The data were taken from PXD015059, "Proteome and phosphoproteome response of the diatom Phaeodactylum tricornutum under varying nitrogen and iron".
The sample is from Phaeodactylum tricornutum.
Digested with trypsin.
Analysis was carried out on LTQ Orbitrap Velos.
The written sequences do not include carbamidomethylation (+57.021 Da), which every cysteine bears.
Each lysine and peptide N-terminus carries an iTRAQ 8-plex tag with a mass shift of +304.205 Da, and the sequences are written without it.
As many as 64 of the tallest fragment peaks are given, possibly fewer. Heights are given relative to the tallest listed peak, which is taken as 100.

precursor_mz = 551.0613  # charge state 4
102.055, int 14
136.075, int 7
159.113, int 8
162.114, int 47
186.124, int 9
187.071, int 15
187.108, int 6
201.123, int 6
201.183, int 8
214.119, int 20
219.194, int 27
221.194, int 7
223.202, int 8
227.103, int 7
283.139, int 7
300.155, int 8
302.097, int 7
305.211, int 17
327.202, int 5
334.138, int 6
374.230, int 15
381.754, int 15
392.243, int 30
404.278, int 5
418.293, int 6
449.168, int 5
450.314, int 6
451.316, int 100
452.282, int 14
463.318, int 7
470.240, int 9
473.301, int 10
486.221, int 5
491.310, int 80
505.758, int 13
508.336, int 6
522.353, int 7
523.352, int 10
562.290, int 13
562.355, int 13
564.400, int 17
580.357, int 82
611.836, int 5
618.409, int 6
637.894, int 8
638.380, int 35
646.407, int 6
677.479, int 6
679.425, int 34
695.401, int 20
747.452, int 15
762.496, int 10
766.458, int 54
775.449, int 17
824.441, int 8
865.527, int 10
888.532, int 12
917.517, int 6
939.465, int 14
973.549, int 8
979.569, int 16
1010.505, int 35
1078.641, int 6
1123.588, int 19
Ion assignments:
mz,ion
451.316,y1
580.357,y2
679.425,y3
766.458,y4
865.527,y5
979.569,y6
1078.641,y7
392.243,b1
491.310,b2
638.380,b3
695.401,b4
824.441,b5
939.465,b6
1010.505,b7
1123.588,b8
473.301,b2-H2O
463.318,a2
159.113,int VS-CO
186.124,int VN-CO
187.071,int GE
187.108,int VS
214.119,int VN
300.155,int DAL
302.097,int GED
327.202,int LVN
334.138,int FGE
449.168,int FGED
102.055,immonium E
305.211,cleaved tag
Proposed sequence: SVFGEDALVNVSVEK
Match confidence: 99%
Modified residues: only the fixed ones | Chemical formula: C84[13C]14H161N23[15N]2O31 | Monoisotopic mass: 2200.2201 Da | Intensity explained: 64% | Backbone bonds with an ion: 14 of 14 | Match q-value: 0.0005 | Stretches of unproven order: none